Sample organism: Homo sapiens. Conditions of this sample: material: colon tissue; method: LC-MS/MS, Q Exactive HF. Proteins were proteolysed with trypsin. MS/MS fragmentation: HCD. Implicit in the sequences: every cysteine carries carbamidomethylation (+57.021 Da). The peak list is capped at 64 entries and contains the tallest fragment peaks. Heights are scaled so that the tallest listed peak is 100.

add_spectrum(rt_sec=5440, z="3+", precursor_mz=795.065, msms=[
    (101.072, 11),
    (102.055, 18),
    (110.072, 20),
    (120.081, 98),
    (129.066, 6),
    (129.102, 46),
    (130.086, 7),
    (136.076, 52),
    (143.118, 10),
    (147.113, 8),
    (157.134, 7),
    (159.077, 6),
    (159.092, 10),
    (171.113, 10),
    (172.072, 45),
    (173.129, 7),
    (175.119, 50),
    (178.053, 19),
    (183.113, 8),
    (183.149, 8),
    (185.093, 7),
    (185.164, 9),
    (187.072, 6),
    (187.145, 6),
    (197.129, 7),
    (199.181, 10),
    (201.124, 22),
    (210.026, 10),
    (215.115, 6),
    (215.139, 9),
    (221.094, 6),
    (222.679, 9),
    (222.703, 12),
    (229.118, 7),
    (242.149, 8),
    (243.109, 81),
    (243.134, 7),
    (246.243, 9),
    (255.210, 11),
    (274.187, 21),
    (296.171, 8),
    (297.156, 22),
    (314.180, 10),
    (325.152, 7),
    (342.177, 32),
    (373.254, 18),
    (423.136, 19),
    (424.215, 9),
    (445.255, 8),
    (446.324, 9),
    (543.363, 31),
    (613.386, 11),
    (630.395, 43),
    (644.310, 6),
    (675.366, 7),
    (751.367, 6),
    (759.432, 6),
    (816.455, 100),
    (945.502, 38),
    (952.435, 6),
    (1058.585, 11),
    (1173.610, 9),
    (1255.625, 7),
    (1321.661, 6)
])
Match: GNAVVGYLQCFDLEGESGLVVR selected as M+1, 90%
Matched intensity: 71%
Bonds covered: 13 of 21
Protein's organism: Homo sapiens
Observed mass: 2382.173 Da (M+1 peak)
Order not fixed by the main ion series: G1-N2, V5-F11, G18-L19
Fragment matches:
ion	m/z
imm Q	101.072
imm E	102.055
imm F	120.081
imm Y	136.076
int. AV-CO	143.118
int. EG-CO	159.077
int. AV	171.113
b2	172.072
y1	175.119
int. EG	187.072
int. DL-CO	201.124
a3	215.115
int. LE-CO	215.139
int. GY	221.094
int. DL	229.118
int. LQ	242.149
b3	243.109
int. LE	243.134
y2	274.187
a4	314.180
b4-NH3	325.152
b4	342.177
y3	373.254
int. CFD	423.136
b5-NH3	424.215
y5	543.363
y6	630.395
b7-NH3	644.310
y7	759.432
y8	816.455
y9	945.502
y10	1058.585
y11	1173.610